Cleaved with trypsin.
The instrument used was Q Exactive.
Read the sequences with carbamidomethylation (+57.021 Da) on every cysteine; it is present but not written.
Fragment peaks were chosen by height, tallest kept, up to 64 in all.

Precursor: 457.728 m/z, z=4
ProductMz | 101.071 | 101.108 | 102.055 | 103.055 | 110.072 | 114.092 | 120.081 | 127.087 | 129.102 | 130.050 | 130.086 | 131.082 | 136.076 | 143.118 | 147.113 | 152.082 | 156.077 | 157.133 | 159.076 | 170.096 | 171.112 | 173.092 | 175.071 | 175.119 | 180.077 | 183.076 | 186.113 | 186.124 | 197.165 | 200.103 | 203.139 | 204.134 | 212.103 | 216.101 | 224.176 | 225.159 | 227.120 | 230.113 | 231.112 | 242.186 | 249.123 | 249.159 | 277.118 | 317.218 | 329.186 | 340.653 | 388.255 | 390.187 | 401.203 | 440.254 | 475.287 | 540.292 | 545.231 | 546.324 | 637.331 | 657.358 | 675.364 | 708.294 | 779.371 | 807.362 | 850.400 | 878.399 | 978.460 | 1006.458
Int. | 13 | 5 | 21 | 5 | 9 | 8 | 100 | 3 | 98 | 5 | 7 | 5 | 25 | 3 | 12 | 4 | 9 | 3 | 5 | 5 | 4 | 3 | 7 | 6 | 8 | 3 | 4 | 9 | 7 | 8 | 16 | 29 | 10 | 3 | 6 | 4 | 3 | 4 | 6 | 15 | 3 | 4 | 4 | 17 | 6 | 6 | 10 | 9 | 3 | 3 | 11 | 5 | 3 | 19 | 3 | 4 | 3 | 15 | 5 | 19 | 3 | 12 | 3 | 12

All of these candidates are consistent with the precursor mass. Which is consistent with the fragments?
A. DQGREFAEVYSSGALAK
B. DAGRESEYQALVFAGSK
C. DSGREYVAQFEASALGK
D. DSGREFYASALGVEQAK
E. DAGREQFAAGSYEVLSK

DSGREYVAQFEASALGK, candidate C. b and y ions that find a matching peak: 2 for A, 1 for B, 12 for C, 2 for D and 1 for E.

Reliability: 99%
Labelled peaks: y1 at 147.113 | y2 at 204.134 | y3 at 317.218 | y4 at 388.255 | y5 at 475.287 | y6 at 546.324 | y7 at 675.364 | b5 at 545.231 | b6 at 708.294 | b7 at 807.362 | b8 at 878.399 | b9 at 1006.458 | y1-H2O at 129.102 | y1-NH3 at 130.086 | y2-H2O at 186.124 | y7-H2O at 657.358 | a2 at 175.071 | a7 at 779.371 | a8 at 850.400 | a9 at 978.460 | internal-AS-CO at 131.082 | internal-VA-CO at 143.118 | internal-AS at 159.076 | internal-VA at 171.112 | internal-AQ at 200.103 | internal-ASA-H2O at 212.103 | internal-ASA at 230.113 | internal-FE-CO at 249.123 | internal-FE at 277.118 | immonium Q at 101.071 | immonium K at 101.108 | immonium E at 102.055 | immonium F at 120.081 | immonium Y at 136.076